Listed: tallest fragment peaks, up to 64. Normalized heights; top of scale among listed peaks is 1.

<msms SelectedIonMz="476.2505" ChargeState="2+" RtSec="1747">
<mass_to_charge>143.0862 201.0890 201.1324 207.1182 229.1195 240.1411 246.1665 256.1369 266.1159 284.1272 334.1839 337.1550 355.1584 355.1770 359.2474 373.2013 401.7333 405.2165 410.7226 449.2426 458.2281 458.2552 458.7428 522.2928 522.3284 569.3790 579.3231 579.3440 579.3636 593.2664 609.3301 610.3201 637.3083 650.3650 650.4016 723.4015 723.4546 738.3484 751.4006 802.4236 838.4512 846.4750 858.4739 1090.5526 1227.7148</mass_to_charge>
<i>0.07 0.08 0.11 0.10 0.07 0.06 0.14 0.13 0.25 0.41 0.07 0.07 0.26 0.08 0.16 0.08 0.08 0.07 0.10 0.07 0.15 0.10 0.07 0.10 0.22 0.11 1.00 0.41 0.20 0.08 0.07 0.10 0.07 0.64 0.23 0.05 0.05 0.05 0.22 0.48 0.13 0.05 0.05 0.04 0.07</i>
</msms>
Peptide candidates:
  [Acetyl]-ASTAGYLAR: near certain, 99%
Modifications: acetylation on the N-terminus; Molecular formula: C41H66N12O14; Residues whose order the peaks leave open: A8-R9
Peak assignments: {"y2": 246.1665, "y3": 359.2474, "y4": 522.2928, "y5": 579.3231, "y6": 650.3650, "y7": 751.4006, "y8": 838.4512, "b2": 201.0890, "b6": 593.2664, "y8-H2O²⁺": 410.7226, "b3-H2O": 284.1272, "b4-H2O": 355.1584, "GYL internal": 334.1839, "AGYL internal": 405.2165}

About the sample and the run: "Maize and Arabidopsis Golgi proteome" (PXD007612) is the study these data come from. Species listed for the study: Arabidopsis thaliana and Zea mays. Proteolysis was carried out with trypsin. The instrument in this experiment was TripleTOF 5600.